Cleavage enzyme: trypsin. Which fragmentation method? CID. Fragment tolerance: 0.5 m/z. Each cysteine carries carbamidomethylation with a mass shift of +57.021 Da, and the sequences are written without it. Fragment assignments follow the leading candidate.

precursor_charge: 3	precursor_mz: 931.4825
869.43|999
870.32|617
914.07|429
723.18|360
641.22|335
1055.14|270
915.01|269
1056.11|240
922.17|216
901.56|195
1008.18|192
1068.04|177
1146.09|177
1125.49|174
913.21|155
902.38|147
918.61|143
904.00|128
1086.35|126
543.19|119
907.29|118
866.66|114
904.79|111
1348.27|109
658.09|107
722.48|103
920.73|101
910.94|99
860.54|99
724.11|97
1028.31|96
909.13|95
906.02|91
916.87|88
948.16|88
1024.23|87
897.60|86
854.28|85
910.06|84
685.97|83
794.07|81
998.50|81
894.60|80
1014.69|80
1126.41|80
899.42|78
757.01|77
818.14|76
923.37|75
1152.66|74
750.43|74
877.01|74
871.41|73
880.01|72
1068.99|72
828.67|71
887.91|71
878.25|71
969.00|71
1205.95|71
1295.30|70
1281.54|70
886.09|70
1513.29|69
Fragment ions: y17++ (869.43), y14++ (723.18), y13++ (641.22), b9+ (1055.14), y20++ (1068.04), y21++ (1125.49), b5+ (543.19), b12+ (1348.27), b6+ (658.09), y10+ (1028.31), b15++ (854.28), y8+ (818.14), y13+ (1281.54)
Rank 1: ALQTEDPNWPPVYPVGPIIQSAQSGK - highly likely, 90%
Modifications: none